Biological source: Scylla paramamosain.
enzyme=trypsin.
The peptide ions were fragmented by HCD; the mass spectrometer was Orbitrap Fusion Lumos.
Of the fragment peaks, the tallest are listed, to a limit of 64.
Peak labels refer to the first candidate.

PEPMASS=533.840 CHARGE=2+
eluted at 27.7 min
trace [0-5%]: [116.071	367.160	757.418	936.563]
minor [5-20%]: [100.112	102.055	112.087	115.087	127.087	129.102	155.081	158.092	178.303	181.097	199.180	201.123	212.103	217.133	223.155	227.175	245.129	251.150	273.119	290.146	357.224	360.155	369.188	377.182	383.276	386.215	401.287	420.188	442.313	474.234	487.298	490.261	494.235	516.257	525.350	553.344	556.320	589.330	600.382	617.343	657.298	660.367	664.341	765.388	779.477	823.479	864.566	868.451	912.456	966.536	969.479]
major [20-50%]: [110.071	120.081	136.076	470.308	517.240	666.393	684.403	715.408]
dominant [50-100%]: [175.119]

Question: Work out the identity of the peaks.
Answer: 175.119 (y(1)); 401.287 (y(3)); 684.403 (y(6)); 227.175 (b(2)); 383.276 (b(3)); 666.393 (b(6)); 779.477 (b(7)); 158.092 (y(1)-NH3); 823.479 (y(7)-NH3); 936.563 (y(8)-NH3); 199.180 (a(2)); 112.087 (Imm-R-NH3)

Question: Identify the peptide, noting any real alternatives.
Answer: LLRPADIIR [95%]

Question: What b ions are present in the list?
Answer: b2, b3, b6 and b7.

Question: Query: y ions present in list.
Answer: y1, y3 and y6.

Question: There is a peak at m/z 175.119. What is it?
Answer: Peak at m/z 175.119, assigned y(1): the last residue (R), charge 1+.

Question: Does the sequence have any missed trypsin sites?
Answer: Zero missed sites.